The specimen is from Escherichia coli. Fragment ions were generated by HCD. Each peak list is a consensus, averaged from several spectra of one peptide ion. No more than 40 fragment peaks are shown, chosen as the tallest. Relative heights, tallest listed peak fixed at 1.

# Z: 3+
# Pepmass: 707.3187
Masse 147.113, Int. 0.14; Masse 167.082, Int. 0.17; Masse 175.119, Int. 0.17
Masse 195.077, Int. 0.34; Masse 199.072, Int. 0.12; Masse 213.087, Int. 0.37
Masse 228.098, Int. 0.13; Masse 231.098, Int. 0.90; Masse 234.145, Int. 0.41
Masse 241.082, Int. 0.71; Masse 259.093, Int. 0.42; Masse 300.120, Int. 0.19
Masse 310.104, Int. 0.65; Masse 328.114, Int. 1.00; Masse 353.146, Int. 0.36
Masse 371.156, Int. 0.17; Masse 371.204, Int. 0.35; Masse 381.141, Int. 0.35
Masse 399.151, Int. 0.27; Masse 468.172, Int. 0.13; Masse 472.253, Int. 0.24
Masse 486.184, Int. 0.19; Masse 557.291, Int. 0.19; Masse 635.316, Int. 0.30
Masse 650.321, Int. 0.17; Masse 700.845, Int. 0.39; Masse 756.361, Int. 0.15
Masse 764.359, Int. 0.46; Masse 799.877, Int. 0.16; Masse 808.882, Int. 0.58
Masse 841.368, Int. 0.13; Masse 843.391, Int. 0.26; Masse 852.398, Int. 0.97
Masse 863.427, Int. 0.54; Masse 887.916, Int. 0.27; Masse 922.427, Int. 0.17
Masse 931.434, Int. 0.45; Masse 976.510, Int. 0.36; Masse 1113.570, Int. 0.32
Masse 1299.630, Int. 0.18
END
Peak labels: y1 +K 147.113, y2 +S 234.145, y3 +H 371.204, y4 +T 472.253, y5 +Y 635.316, y6 +E 764.359, y7 +V 863.427, y8 +L 976.510, y9 +H 1113.570, y9++ 557.291, y11 +GE 1299.630, y11++ 650.321, y12++ +T 700.845, y14++ +SE 808.882, y15++ +S 852.398, y16++ +A 887.916, y17++ +S 931.434, b2 +EE 259.093, y13-H2O++ 756.361, y14-H2O++ 799.877, y15-H2O++ 843.391, y17-H2O++ 922.427, b2-H2O 241.082, b3-H2O 328.114, b4-H2O 399.151, b5-H2O 486.184, a2 231.098
Putative IDs: {"EESASSETGEHLVEYTHSK": 0.99}
Mods: none; Molecular formula: C88H134N24O37; Explained intensity: 76%; Bonds covered: 15 of 18; Order taken from the database: S6-E7, G9-E10